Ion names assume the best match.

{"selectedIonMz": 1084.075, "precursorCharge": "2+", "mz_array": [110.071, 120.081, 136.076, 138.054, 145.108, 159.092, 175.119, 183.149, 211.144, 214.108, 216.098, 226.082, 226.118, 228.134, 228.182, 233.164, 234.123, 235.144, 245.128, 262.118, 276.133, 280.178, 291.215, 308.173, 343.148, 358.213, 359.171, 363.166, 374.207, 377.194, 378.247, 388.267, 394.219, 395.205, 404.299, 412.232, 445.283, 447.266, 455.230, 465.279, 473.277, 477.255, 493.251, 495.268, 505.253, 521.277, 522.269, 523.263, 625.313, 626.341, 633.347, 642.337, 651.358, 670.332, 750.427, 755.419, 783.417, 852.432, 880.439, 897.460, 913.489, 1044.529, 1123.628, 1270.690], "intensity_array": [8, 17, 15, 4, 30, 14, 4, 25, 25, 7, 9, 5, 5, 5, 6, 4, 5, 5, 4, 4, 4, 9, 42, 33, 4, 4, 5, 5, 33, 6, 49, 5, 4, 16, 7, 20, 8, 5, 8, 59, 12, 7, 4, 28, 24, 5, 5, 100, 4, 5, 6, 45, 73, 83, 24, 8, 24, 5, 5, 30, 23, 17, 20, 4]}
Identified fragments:
* 291.215 = y1
* 378.247 = y2
* 465.279 = y3
* 651.358 = y4
* 750.427 = y5
* 913.489 = y6
* 1123.628 = y8
* 1270.690 = y9
* 308.173 = b1
* 395.205 = b2
* 523.263 = b3
* 670.332 = b4
* 783.417 = b5
* 897.460 = b6
* 1044.529 = b7
* 447.266 = y3-H2O
* 633.347 = y4-H2O
* 377.194 = b2-H2O
* 505.253 = b3-H2O
* 880.439 = b6-NH3
* 280.178 = a1
* 495.268 = a3
* 642.337 = a4
* 755.419 = a5
* 183.149 = int PI-CO
* 211.144 = int PI
* 216.098 = int SQ
* 228.134 = int IN
* 234.123 = int NF-CO
* 245.128 = int FP
* 262.118 = int NF
* 276.133 = int QF
* 358.213 = int FPI
* 359.171 = int NFP
* 363.166 = int SQF
* 374.207 = int PIY
* 473.277 = int PIYV
* 521.277 = int FPIY
* 522.269 = int FINF
* 120.081 = imm F
* 136.076 = imm Y
* 159.092 = imm W
* 145.108 = cleaved tag
Shortlist: {"(itraq4)-YSQFINFPIYVWSSK(itraq4)": "very high, 99%"}
PTMs: an iTRAQ 4-plex tag on the N-terminus and an iTRAQ 4-plex tag on K15 | Chemical formula: C101[13C]6H151N21[15N]2O25 | Share of listed intensity explained: 88% | Cleavages seen: 13 of 14 | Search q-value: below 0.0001 | Measured neutral mass: 2166.135 Da | Residues the ladder does not order: P8-I9

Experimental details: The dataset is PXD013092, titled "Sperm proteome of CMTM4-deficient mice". The sample derives from Mus musculus. Digestion: trypsin. Tandem mass spectra were obtained on Q Exactive.